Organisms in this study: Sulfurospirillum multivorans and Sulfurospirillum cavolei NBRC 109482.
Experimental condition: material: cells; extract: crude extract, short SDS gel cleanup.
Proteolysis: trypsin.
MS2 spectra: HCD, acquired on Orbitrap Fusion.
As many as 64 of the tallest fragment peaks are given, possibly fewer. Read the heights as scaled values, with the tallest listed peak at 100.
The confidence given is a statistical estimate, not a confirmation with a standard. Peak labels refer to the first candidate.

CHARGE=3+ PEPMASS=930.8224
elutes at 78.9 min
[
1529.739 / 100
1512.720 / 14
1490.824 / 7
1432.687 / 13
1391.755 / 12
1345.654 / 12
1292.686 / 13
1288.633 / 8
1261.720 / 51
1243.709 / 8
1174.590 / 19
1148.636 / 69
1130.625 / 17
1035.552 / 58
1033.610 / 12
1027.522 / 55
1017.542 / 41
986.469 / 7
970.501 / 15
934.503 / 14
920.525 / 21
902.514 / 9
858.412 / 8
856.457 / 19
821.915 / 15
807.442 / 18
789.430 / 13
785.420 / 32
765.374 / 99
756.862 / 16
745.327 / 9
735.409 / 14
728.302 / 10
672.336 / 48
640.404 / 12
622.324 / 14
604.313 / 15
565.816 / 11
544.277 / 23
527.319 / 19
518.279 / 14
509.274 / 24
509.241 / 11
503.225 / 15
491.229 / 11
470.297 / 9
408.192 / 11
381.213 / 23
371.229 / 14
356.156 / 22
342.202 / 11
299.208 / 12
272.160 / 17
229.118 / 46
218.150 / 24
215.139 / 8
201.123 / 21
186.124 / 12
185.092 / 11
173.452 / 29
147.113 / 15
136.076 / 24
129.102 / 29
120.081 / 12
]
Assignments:
120.081 → imm F
129.102 → y1-H2O
136.076 → imm Y
147.113 → y1
185.092 → int. PS
186.124 → int. GK
201.123 → a2
215.139 → int. TI
218.150 → y2
229.118 → b2
299.208 → int. LGK
342.202 → b3
356.156 → int. PSGN
381.213 → y3
408.192 → int. PFY
503.225 → int. PSGNF
509.241 → int. PFYT
509.274 → b9-H2O++
518.279 → b9++
527.319 → b5
544.277 → y4
565.816 → b10-H2O++
622.324 → int. PFYTI
672.336 → y6
735.409 → int. PFYTII
756.862 → y15-NH3++
765.374 → y15++
785.420 → y7
821.915 → y16++
856.457 → y8
934.503 → b8
970.501 → y9
1017.542 → b9-H2O
1027.522 → y10
1035.552 → b9
1130.625 → b10-H2O
1148.636 → b10
1174.590 → y11
1243.709 → b11-H2O
1261.720 → b11
1288.633 → y12
1345.654 → y13
1432.687 → y14
1512.720 → y15-NH3
1529.739 → y15
Sequence: VELGKPFYTIIPSGNFGNALGAYYAK
Estimated confidence: 0.99
Lower-ranked matches: nothing close
PTMs: none; Chemical formula: C133H196N30O36; Precursor error: +0.9 ppm; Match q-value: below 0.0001; Taxon: Sulfurospirillum multivorans